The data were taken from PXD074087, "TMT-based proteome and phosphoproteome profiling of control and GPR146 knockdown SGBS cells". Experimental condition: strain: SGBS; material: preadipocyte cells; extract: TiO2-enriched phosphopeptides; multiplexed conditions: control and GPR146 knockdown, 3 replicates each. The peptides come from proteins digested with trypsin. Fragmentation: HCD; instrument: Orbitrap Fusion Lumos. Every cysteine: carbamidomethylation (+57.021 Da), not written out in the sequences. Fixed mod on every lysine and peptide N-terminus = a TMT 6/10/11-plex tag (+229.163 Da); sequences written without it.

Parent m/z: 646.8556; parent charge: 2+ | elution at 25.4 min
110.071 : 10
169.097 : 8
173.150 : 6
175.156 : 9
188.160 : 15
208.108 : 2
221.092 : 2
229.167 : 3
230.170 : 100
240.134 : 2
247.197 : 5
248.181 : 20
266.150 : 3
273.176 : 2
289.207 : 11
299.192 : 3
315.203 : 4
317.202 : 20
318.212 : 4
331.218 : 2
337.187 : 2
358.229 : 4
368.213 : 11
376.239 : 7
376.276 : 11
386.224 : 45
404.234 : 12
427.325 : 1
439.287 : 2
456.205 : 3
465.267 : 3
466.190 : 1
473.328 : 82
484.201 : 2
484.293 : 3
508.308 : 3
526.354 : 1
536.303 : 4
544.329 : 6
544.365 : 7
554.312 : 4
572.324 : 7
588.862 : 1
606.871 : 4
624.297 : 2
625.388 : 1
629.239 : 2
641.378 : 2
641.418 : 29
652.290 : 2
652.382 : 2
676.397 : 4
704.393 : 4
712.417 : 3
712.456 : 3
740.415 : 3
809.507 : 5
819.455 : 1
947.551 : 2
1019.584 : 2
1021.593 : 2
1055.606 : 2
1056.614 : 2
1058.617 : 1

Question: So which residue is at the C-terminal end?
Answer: Lysine, K.

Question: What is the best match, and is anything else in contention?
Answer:
- SS[Phospho]PAPAPK, probability 0.98

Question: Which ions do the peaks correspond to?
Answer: PA internal 169.097 | cleaved tag 230.170 | APA internal 240.134 | PAP internal 266.150 | a1 289.207 | b1 317.202 | PAPA internal 337.187 | y1 376.276 | b2-H3PO4 386.224 | a2 456.205 | b2-H2O 466.190 | y2 473.328 | b2 484.201 | y3-H2O 526.354 | y3 544.365 | b4-H3PO4 554.312 | a4 624.297 | y4 641.418 | b4 652.290 | y5 712.456 | y6 809.507 | b7-H3PO4 819.455

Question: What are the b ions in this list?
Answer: b1, b2 and b4.

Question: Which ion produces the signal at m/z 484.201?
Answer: It is b2 at m/z 484.201: the first 2 residues (SS), charge 1+.